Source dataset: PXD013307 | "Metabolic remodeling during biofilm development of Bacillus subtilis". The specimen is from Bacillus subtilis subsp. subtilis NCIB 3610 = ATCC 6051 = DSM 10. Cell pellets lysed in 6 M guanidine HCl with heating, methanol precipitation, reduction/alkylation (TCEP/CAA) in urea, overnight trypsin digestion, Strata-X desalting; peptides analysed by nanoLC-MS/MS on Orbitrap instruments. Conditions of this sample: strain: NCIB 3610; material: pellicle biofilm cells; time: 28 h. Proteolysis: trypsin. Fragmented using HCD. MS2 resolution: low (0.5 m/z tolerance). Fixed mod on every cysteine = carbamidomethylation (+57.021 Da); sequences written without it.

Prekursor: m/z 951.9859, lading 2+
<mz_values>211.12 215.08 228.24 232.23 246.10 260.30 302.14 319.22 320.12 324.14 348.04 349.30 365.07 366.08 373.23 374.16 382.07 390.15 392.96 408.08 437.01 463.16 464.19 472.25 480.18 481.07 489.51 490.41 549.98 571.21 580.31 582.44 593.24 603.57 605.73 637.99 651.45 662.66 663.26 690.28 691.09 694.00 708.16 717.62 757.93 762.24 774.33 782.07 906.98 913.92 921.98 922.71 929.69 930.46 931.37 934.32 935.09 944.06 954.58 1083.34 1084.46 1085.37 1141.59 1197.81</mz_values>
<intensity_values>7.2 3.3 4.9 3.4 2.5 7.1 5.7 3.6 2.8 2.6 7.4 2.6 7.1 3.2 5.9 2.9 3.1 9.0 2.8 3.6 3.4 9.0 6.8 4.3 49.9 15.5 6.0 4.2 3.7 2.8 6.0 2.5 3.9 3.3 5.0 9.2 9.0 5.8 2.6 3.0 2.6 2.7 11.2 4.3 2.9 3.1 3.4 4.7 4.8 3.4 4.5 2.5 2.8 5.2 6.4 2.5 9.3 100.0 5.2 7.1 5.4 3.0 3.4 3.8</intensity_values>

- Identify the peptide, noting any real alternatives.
    RAHDLNIGTYCIVASGR (99%)

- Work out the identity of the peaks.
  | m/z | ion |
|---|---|
| 211.12 | b2-NH3 |
| 215.08 | y2-NH3 |
| 228.24 | b2 |
| 232.23 | y2 |
| 302.14 | y3-NH3 |
| 319.22 | y3 |
| 348.04 | b3-NH3 |
| 365.07 | b3 |
| 373.23 | y4-NH3 |
| 390.15 | y4 |
| 463.16 | b4-NH3 |
| 472.25 | y5-NH3 |
| 480.18 | b4 |
| 481.07 | b4+i |
| 593.24 | b5 |
| 651.45 | b11²⁺ |
| 690.28 | b6-NH3 |
| 708.16 | b12²⁺ |
| 762.24 | y7 |
| 1083.34 | y10 |
| 1084.46 | y10+i |
| 1141.59 | b10 |

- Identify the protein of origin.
  Biotin synthase (bioB, P53557), residues 99 to 115.

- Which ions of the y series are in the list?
  y2, y3, y4, y7 and y10.

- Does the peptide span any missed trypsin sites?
  Number missed: 1, directly after R1.

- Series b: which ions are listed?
  b2, b3, b4, b5, b10, b11 and b12.